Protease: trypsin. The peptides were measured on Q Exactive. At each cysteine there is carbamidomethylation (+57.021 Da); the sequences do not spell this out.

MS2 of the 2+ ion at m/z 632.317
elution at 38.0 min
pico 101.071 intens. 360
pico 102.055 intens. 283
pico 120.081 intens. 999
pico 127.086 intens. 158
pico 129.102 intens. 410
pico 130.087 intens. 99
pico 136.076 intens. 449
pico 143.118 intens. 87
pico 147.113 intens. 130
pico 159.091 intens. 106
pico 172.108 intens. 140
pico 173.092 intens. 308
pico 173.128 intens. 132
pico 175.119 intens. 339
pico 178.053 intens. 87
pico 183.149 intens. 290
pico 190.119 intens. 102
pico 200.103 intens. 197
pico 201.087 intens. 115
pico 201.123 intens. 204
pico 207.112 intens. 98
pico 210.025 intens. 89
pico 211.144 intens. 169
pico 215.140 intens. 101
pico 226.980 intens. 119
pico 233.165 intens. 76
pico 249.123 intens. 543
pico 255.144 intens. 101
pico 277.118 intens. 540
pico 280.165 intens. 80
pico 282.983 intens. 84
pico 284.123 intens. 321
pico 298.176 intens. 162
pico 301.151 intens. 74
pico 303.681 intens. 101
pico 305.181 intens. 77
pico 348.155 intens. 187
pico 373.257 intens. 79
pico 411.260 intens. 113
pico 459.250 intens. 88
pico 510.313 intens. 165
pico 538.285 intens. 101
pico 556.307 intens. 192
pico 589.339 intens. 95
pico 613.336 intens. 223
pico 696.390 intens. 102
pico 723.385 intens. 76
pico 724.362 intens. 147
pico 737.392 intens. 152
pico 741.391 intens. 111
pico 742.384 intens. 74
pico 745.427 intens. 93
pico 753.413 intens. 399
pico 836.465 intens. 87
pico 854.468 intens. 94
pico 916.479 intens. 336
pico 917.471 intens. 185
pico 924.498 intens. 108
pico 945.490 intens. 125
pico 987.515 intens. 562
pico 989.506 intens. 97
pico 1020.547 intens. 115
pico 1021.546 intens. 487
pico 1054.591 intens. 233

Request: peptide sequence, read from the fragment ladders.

The precursor at m/z 632.317, charge 2+, has a neutral mass of 1262.619 Da.

Reading from the C-terminal end, the y series starts at water plus a proton (19.018):
y1 175.119: +156.101 = R
y3 373.257: +198.138 = a gap consistent with V + V
y4 510.313: +137.056 = H
y5 696.390: +186.077 = W
y6 753.413: +57.023 = G
y7 916.479: +163.066 = Y
y8 987.515: +71.036 = A
Between the last y ion and the whole peptide (MH+): 276.11 = tentatively E + F, order unknown

Take a proton (1.007) as the start and read the b series from the N-terminus:
b2 277.118: +276.111 = tentatively E + F, order unknown
b3 348.155: +71.037 = A

Sequence with mass gaps: [gap 276.111]AYGWH[gap 198.138]R.

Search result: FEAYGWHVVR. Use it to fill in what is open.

276.111 Da is FE, whose residues add up to 276.111.
198.138 Da is VV, whose residues add up to 198.137.
Total: 1262.620 Da calculated, 1262.619 Da from the precursor.

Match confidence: 99%
Identified fragments:
175.119	y1+
373.257	y3+
510.313	y4+
696.390	y5+
753.413	y6+
916.479	y7+
987.515	y8+
277.118	b2+
348.155	b3+
249.123	a2+
102.055	immonium E
120.081	immonium F
136.076	immonium Y
159.091	immonium W